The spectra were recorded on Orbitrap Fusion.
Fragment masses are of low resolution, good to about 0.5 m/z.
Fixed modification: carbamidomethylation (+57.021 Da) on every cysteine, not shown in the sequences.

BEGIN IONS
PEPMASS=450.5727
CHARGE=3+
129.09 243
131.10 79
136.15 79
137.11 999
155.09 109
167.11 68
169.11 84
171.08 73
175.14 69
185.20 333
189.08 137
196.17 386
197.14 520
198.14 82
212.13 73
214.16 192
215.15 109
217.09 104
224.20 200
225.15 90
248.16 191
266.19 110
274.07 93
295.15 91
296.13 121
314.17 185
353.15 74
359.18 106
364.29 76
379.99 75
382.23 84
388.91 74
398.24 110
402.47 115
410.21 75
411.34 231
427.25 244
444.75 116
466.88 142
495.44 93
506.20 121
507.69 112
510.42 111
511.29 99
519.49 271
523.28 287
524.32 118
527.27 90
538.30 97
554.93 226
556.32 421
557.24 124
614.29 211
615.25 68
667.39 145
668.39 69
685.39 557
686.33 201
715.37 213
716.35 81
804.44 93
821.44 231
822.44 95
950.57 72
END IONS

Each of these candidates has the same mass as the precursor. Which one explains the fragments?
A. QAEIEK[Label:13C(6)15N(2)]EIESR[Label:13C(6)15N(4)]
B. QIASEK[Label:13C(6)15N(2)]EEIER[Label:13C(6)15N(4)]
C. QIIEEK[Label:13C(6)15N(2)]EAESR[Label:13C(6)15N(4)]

(B)
Matched b and y ion counts: 3 for A, 11 for B and 3 for C.

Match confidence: secure, 99%
Assignments:
- y1-H2O, 167.11
- y1, 185.20
- a2 or y3++, 214.16
- b3-H2O, 295.15
- b3-NH3 or y2-H2O, 296.13
- y2, 314.17
- b4-H2O, 382.23
- b7-H2O++, 388.91
- y3-NH3, 410.21
- y6++, 411.34
- y3, 427.25
- precursor-H2O+++, 444.75
- y8++, 519.49
- y4-H2O, 538.30
- y9++, 554.93
- y4, 556.32
- y4 iso1, 557.24
- y5-H2O, 667.39
- y5-H2O iso1, 668.39
- y5, 685.39
- y5 iso1, 686.33
- y6-NH3, 804.44
- y6, 821.44
- y6 iso1, 822.44
- y7, 950.57